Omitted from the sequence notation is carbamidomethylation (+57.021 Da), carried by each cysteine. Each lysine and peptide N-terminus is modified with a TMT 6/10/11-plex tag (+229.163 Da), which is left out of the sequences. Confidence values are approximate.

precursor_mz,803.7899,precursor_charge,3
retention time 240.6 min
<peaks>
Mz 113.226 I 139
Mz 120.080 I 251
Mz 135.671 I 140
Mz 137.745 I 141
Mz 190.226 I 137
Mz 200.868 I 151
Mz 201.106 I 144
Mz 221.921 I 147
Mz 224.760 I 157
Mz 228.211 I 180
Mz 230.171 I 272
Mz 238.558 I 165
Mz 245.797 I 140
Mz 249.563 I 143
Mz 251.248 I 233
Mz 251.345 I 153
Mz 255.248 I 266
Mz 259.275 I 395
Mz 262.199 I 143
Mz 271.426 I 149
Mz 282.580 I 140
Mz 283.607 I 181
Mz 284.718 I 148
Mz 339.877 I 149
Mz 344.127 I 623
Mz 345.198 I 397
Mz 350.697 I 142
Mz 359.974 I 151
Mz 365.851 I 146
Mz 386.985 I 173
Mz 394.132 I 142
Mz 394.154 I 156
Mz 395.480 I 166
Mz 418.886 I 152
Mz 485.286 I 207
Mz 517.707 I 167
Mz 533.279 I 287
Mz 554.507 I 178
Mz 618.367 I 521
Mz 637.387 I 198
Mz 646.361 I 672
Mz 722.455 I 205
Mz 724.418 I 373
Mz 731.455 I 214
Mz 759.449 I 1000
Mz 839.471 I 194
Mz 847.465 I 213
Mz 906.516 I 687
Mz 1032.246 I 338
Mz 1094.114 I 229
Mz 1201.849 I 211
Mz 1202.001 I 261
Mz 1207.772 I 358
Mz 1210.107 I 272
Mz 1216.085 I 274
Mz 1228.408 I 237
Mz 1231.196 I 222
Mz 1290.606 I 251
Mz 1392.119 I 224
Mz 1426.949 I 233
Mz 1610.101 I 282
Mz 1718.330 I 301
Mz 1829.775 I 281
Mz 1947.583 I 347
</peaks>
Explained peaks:
637.387 → y(4)
724.418 → y(5) +S
345.198 → b(1) +N(deam)
533.279 → b(3) +ST
646.361 → b(4) +I
759.449 → b(5) +I
906.516 → b(6) +F
618.367 → a(4)
731.455 → a(5)
344.127 → internal-PMD
120.080 → imm. F
230.171 → intact tag
Sequence: N(deam)STIIFPLPMDLLSGFGK - 0.80 / another sequence or form - 0.20

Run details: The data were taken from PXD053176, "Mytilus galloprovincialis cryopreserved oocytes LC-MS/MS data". The sample under study is from Mytilus galloprovincialis. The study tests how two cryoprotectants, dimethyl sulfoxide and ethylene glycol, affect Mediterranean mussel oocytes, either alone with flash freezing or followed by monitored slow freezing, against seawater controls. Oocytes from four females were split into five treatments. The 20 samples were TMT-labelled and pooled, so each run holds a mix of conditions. The enzyme used for digestion was trypsin. Spectrometer: LTQ Orbitrap Elite.